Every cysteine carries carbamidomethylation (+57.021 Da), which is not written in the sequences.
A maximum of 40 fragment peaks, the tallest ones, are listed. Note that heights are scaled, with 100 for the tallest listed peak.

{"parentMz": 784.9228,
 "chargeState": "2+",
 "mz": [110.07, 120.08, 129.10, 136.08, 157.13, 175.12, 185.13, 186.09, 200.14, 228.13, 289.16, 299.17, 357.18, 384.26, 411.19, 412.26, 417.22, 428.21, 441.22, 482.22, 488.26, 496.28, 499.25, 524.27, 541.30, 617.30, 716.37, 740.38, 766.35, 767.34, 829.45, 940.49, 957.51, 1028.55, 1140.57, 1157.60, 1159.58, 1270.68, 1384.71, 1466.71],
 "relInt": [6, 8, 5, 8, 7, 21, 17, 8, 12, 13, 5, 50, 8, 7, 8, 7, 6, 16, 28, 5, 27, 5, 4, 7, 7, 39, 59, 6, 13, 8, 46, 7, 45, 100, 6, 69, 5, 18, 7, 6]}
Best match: IANLEAQLVEAQNR (0.99)
Modified residues: none
Formula: C66H113N21O23
Theoretical neutral mass: 1567.8318 Da
Matched intensity: 84%
Bonds covered: 12 of 13
Protein: Protein GrpE (grpE, A0AB37VCT9)
Position in protein: 52-65
Protein's organism: Enterobacter cloacae
Stretches of unproven order: I1-A2
Fragment ions:
| m/z | ion |
|---|---|
| 157.13 | a2 |
| 175.12 | y1 |
| 185.13 | b2 |
| 186.09 | AN internal |
| 200.14 | NL-CO internal |
| 228.13 | NL internal |
| 289.16 | y2 |
| 299.17 | b3 |
| 357.18 | NLE internal |
| 384.26 | a4 |
| 412.26 | b4 |
| 417.22 | y3 |
| 428.21 | ANLE internal |
| 488.26 | y4 |
| 524.27 | b5-NH3 |
| 541.30 | b5 |
| 617.30 | y5 |
| 716.37 | y6 |
| 829.45 | y7 |
| 940.49 | y8-NH3 |
| 957.51 | y8 |
| 1028.55 | y9 |
| 1140.57 | y10-NH3 |
| 1157.60 | y10 |
| 1270.68 | y11 |
| 1384.71 | y12 |

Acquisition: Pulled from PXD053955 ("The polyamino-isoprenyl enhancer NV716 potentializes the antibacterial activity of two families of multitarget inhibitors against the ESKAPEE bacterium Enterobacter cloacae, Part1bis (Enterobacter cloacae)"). The specimen is from Enterobacter cloacae. Sample details: strain: ATCC 23355; material: cell lysate; extract: streptavidin enrichment of click-labelled proteins. Protein cleavage by trypsin. Mass spectrometer: Q Exactive Plus. Multiply charged fragments may be listed at their singly charged m/z, since the data were charge-deconvoluted.